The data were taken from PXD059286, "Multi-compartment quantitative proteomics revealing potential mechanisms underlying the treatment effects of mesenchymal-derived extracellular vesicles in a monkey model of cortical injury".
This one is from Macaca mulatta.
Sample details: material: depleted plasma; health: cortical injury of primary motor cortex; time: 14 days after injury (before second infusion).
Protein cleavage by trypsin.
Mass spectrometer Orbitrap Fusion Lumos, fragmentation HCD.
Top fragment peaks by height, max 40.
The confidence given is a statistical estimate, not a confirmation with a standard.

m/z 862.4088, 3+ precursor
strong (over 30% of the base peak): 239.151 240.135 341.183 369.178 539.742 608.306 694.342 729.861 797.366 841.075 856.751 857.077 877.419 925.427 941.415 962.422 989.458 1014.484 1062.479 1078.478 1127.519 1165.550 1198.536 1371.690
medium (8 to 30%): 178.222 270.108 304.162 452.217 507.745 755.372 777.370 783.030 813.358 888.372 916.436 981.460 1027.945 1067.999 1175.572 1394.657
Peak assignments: y7 = 813.36 | y8 = 941.42 | y9 = 1078.48 | y9 2+ = 539.74 | y12 2+ = 694.34 | y13 2+ = 729.86 | y17 2+ = 989.46 | b2 = 240.14 | b4 = 452.22 | b6 = 608.31 | b7 = 755.37 | b10 = 1127.52 | b11 = 1198.54 | b13 = 1394.66 | y8-CH4SO = 877.42 | y9-CH4SO 2+ = 507.75 | b7-H2O 2+ = 369.18 | prec-CH4SO 3+ = 841.08 | internal-PDG = 270.11 | internal-KPD = 341.18
Peptide call: (pyro)-QKPDGVFQEDAPVIHQEM(ox)TGGFR
Conf.: fairly confident
Modifications: cyclisation to pyroglutamate on the N-terminus and oxidation on M18
Molecular formula: C113H169N31O37S
Calculated mass: 2584.2016 Da
Precursor error: +1.1 ppm
Share of listed intensity explained: 47%
Bond coverage: 10 of 22
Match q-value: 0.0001
Precursor neutral mass: 2584.205 Da
Residues whose order the peaks leave open: Q1-K2, P3-D4, G5-V6, Q8-D10, P12-V13, E17-R23